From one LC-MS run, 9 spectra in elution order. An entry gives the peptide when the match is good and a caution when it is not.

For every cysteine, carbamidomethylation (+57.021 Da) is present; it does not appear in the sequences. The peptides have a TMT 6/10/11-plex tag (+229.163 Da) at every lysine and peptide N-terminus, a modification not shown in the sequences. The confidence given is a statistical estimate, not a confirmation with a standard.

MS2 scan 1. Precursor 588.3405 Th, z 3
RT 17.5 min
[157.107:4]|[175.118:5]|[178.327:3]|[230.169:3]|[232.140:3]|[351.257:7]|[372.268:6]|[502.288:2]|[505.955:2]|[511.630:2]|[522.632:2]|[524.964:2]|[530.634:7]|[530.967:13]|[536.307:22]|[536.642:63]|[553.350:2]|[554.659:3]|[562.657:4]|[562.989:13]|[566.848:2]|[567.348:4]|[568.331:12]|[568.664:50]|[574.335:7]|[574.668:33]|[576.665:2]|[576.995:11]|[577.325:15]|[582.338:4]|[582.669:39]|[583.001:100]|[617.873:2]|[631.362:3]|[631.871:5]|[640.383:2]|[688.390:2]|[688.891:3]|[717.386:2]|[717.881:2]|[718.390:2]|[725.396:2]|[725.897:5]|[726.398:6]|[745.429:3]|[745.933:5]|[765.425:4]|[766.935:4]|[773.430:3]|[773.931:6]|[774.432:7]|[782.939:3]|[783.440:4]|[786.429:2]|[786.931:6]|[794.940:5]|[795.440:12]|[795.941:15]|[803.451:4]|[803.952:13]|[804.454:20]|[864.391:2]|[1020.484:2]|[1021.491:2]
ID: KRPYEENRGR [90%]
PTMs: only the fixed ones
Organism: Homo sapiens
Peaks accounted for: 175.118 is y1; 232.140 is y2; 502.288 is y4; 1020.484 is y8; 372.268 is b2++; 566.848 is b5++; 631.362 is b6++; 688.390 is b7++; 794.940 is b9++; 157.107 is y1-H2O; 786.429 is b9-NH3++; 582.338 is prec-H2O+++; 582.669 is prec-NH3+++; 230.169 is intact tag; 688.891 is b7++ isotope; 1021.491 is y8 isotope

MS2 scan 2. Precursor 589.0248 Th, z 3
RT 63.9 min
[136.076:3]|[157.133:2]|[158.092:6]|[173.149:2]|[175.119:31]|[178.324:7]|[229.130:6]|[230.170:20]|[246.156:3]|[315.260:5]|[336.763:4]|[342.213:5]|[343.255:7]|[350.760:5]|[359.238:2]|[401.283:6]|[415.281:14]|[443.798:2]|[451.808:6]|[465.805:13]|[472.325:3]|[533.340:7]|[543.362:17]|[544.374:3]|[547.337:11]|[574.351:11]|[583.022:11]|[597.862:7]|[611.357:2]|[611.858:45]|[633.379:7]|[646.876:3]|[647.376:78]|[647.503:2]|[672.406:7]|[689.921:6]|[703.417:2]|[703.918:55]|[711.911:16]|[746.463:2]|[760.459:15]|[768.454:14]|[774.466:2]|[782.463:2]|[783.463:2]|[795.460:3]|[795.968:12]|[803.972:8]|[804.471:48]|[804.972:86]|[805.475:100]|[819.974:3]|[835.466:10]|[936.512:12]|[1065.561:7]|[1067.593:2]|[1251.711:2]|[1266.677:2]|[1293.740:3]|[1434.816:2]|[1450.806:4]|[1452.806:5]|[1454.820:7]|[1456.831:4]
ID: LKETYEALLAR [99%]
PTMs: only the fixed ones
Organism: Homo sapiens
Peaks accounted for: 175.119 is y1; 246.156 is y2; 359.238 is y3; 472.325 is y4; 543.362 is y5; 672.406 is y6; 835.466 is y7; 936.512 is y8; 1065.561 is y9; 711.911 is y10++; 343.255 is b1; 350.760 is b2++; 415.281 is b3++; 465.805 is b4++; 547.337 is b5++; 611.858 is b6++; 1293.740 is b7; 647.376 is b7++; 703.918 is b8++; 760.459 is b9++; 158.092 is y1-NH3; 229.130 is y2-NH3; 342.213 is y3-NH3; 315.260 is a1; 583.022 is prec-H2O+++; 136.076 is Y immonium; 230.170 is intact tag

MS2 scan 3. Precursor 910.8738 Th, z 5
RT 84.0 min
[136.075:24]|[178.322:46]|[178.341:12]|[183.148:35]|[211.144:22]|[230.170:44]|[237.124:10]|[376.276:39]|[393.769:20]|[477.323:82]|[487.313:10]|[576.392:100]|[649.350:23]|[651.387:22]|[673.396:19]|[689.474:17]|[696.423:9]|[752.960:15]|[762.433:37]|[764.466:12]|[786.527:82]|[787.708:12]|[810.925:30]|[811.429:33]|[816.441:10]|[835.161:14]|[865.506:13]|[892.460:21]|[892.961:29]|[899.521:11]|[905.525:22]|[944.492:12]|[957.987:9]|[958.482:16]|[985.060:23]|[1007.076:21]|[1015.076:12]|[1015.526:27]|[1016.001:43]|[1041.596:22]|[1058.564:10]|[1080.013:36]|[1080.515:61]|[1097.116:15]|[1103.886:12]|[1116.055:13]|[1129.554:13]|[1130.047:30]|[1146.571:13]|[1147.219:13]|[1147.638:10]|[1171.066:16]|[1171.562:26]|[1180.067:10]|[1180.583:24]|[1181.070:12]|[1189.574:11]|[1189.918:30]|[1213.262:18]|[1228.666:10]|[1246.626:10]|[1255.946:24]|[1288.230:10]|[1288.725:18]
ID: ANFSLPEKCDYMDEVTYGELEKEEAQPIVTK [99%]
PTMs: only the fixed ones
Organism: Homo sapiens
Peaks accounted for: 376.276 is y1; 477.323 is y2; 576.392 is y3; 689.474 is y4; 786.527 is y5; 393.769 is y5++; 865.506 is y11++; 1015.076 is y14++; 649.350 is b4; 762.433 is b5; 673.396 is b8++; 810.925 is b10++; 892.460 is b11++; 957.987 is b12++; 1080.013 is b14++; 1129.554 is b15++; 1180.067 is b16++; 1171.066 is b16-H2O++; 1171.562 is b16-NH3++; 183.148 is int(LP-CO); 211.144 is int(LP); 136.075 is Y immonium; 230.170 is intact tag; 811.429 is b10++ isotope; 892.961 is b11++ isotope; 958.482 is b12++ isotope; 1080.515 is b14++ isotope; 1130.047 is b15++ isotope

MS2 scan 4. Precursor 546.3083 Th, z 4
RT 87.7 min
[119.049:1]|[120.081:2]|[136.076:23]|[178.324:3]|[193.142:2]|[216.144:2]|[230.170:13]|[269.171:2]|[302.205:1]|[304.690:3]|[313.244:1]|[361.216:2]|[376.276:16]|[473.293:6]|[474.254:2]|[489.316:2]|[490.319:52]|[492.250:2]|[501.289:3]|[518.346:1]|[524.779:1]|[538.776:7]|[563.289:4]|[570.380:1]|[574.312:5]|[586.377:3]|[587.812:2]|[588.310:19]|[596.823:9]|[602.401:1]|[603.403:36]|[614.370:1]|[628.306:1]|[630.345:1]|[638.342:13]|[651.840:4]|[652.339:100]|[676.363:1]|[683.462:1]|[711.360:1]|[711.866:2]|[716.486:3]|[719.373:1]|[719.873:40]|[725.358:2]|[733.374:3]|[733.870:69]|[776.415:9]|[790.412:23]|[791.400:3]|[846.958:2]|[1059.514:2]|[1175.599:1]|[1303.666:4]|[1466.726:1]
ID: MMALDREVQYLLNK [99%]
PTMs: only the fixed ones
Organism: Homo sapiens
Peaks accounted for: 376.276 is y1; 490.319 is y2; 603.403 is y3; 302.205 is y3++; 716.486 is y4; 492.250 is b2; 563.289 is b3; 791.400 is b5; 474.254 is b6++; 538.776 is b7++; 588.310 is b8++; 1303.666 is b9; 652.339 is b9++; 1466.726 is b10; 733.870 is b10++; 790.412 is b11++; 846.958 is b12++; 473.293 is y2-NH3; 586.377 is y3-NH3; 1059.514 is b7-NH3; 725.358 is b10-NH3++; 136.076 is Y immonium; 230.170 is intact tag

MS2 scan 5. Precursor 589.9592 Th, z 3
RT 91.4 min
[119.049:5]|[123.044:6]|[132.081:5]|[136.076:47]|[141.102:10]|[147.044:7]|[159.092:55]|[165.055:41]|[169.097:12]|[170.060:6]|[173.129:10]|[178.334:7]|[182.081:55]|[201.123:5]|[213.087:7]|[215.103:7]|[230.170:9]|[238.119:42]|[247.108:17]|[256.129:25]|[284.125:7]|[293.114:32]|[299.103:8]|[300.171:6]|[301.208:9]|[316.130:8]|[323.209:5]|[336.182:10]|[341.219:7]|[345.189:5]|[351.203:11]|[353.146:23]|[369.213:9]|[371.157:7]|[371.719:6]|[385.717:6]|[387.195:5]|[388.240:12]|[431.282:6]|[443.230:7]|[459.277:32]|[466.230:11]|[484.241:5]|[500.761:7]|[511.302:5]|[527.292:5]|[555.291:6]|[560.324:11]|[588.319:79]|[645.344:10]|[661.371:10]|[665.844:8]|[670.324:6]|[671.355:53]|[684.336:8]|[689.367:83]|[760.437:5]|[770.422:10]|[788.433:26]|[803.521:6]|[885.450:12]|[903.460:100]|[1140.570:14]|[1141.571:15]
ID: ASAETVDPASLWEY [99%]
PTMs: only the fixed ones
Organism: Homo sapiens
Peaks accounted for: 182.081 is y1; 301.208 is b1; 388.240 is b2; 459.277 is b3; 588.319 is b4; 689.367 is b5; 788.433 is b6; 903.460 is b7; 293.114 is y2-H2O; 671.355 is b5-H2O; 770.422 is b6-H2O; 885.450 is b7-H2O; 1140.570 is b10-H2O; 431.282 is a3; 560.324 is a4; 661.371 is a5; 760.437 is a6; 141.102 is int(PA-CO); 169.097 is int(PA); 173.129 is int(TV-CO); 201.123 is int(TV); 213.087 is int(DP); 215.103 is int(VD); 238.119 is int(PAS-H2O); 256.129 is int(PAS); 284.125 is int(DPA); 300.171 is int(LW); 316.130 is int(WE); 369.213 is int(PASL); 371.157 is int(DPAS); 555.291 is int(PASLW); 684.336 is int(PASLWE); 136.076 is Y immonium; 159.092 is W immonium; 230.170 is intact tag; 1141.571 is b10-H2O isotope

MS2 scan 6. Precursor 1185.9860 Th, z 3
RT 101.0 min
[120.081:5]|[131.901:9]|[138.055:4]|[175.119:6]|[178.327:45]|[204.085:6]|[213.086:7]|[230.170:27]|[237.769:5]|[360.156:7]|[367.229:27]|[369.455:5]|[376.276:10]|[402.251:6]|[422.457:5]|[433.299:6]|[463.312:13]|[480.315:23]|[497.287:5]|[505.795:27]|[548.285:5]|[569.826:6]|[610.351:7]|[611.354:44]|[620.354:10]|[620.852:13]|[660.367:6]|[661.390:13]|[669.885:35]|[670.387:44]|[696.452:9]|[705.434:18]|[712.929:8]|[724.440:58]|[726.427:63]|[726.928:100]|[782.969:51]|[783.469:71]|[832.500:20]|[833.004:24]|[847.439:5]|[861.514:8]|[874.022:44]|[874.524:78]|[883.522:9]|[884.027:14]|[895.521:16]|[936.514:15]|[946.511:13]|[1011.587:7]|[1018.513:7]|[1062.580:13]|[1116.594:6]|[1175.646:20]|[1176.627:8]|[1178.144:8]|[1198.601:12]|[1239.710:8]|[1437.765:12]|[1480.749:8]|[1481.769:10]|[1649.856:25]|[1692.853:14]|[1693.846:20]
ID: IIRGPEDQTVLLVTVPDFSATQTACLVNLR [90%]
PTMs: only the fixed ones
Organism: Homo sapiens
Peaks accounted for: 175.119 is y1; 402.251 is y3; 946.511 is y8; 1480.749 is y13; 1692.853 is y15; 505.795 is b7++; 569.826 is b8++; 1239.710 is b9; 620.354 is b9++; 669.885 is b10++; 726.427 is b11++; 782.969 is b12++; 832.500 is b13++; 497.287 is b7-NH3++; 611.354 is b9-H2O++; 874.022 is b14-H2O++; 874.524 is b14-NH3++; 360.156 is int(PDF); 120.081 is F immonium; 230.170 is intact tag; 620.852 is b9++ isotope; 670.387 is b10++ isotope; 726.928 is b11++ isotope; 783.469 is b12++ isotope; 833.004 is b13++ isotope; 1693.846 is y15 isotope

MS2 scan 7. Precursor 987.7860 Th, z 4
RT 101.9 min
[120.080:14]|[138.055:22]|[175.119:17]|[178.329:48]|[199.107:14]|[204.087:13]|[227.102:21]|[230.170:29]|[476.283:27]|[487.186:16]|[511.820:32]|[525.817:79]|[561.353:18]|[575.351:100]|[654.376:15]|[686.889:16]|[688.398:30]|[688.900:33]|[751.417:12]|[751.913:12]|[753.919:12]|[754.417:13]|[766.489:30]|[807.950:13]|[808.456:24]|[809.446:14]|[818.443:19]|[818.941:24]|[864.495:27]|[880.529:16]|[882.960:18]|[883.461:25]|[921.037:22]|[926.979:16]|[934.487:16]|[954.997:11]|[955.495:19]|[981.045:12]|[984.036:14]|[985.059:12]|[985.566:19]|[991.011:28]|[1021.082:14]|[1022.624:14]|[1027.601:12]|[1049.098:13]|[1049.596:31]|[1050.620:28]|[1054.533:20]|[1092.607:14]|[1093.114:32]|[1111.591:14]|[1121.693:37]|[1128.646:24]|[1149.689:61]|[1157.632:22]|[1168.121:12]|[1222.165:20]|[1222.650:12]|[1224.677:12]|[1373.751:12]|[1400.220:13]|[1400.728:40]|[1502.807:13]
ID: GPRPVQSVVPEMEESGAQLLLEMLTFNPHKR [99%]
PTMs: only the fixed ones
Organism: Homo sapiens
Peaks accounted for: 175.119 is y1; 766.489 is y4; 880.529 is y5; 1027.601 is y6; 1128.646 is y7; 686.889 is y9++; 751.417 is y10++; 807.950 is y11++; 864.495 is y12++; 921.037 is y13++; 985.059 is y14++; 1049.098 is y16++; 1092.607 is y17++; 1400.220 is y22++; 476.283 is b7++; 1050.620 is b8; 525.817 is b8++; 1149.689 is b9; 575.351 is b9++; 688.398 is b11++; 753.919 is b12++; 818.443 is b13++; 882.960 is b14++; 954.997 is b16++; 1054.533 is b18++; 1022.624 is a8; 1121.693 is a9; 199.107 is int(PE-CO); 227.102 is int(PE); 487.186 is int(PEME); 120.080 is F immonium; 230.170 is intact tag; 688.900 is b11++ isotope; 751.913 is y10++ isotope; 754.417 is b12++ isotope; 808.456 is y11++ isotope; 818.941 is b13++ isotope; 883.461 is b14++ isotope; 955.495 is b16++ isotope; 985.566 is y14++ isotope; 1093.114 is y17++ isotope; 1400.728 is y22++ isotope

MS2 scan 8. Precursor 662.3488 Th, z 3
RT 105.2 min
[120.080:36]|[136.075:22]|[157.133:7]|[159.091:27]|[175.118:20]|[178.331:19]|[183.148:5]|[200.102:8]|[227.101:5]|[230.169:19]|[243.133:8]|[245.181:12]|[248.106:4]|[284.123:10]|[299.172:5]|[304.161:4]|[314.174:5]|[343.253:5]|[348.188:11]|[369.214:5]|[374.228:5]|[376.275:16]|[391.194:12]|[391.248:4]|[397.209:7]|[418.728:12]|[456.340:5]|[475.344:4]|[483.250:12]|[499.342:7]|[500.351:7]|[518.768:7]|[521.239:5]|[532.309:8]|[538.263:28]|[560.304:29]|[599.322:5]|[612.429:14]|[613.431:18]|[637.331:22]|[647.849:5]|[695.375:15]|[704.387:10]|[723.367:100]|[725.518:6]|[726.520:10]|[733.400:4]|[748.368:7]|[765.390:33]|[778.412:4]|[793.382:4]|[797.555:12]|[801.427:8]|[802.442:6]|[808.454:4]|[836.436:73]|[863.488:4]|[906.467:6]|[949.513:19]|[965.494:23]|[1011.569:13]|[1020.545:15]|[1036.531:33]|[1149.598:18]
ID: GSWYIEALAQVFSER [99%]
PTMs: only the fixed ones
Organism: Homo sapiens
Peaks accounted for: 175.118 is y1; 304.161 is y2; 391.194 is y3; 538.263 is y4; 637.331 is y5; 765.390 is y6; 949.513 is y8; 1020.545 is y9; 374.228 is b2; 560.304 is b3; 723.367 is b4; 965.494 is b6; 1036.531 is b7; 521.239 is y4-NH3; 748.368 is y6-NH3; 532.309 is a3; 695.375 is a4; 200.102 is int(AQ); 243.133 is int(IE); 299.172 is int(AQV); 314.174 is int(IEA); 120.080 is F immonium; 136.075 is Y immonium; 159.091 is W immonium; 230.169 is intact tag

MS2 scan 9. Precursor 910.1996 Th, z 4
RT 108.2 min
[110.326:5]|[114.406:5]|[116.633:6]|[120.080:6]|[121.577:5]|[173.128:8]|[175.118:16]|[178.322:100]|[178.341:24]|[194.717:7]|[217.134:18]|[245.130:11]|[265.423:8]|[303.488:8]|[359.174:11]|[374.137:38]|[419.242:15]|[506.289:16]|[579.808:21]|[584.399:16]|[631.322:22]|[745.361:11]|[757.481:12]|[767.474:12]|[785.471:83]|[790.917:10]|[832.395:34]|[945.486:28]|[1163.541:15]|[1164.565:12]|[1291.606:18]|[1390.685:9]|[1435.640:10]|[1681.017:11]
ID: QLLSNPEM[+15.9949]MVQIMENPFVQSMLSNPDLMR [65%]; else QLLSNPEMM[+15.9949]VQIMENPFVQSMLSNPDLMR [15%]; else QLLSNPEMMVQIM[+15.9949]ENPFVQSMLSNPDLMR [10%]
The doubt is over which residue is modified.
Organism: Homo sapiens
Peaks accounted for (top candidate): 175.118 is y1; 419.242 is y3; 631.322 is y5; 745.361 is y6; 832.395 is y7; 945.486 is y8; 1163.541 is y10; 1291.606 is y11; 1390.685 is y12; 584.399 is b3; 785.471 is b5; 767.474 is b5-H2O; 217.134 is int(IM-CO); 245.130 is int(IM); 359.174 is int(MVQ); 374.137 is int(PEM[+15.9949]); 120.080 is F immonium

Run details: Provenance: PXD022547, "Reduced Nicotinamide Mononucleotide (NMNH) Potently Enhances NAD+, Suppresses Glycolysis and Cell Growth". In terms of species, the sample is from Homo sapiens. Experimental condition: material: cultured cells. Protease: trypsin. The fragmentation method was HCD, and the measurements were made on Orbitrap Fusion Lumos.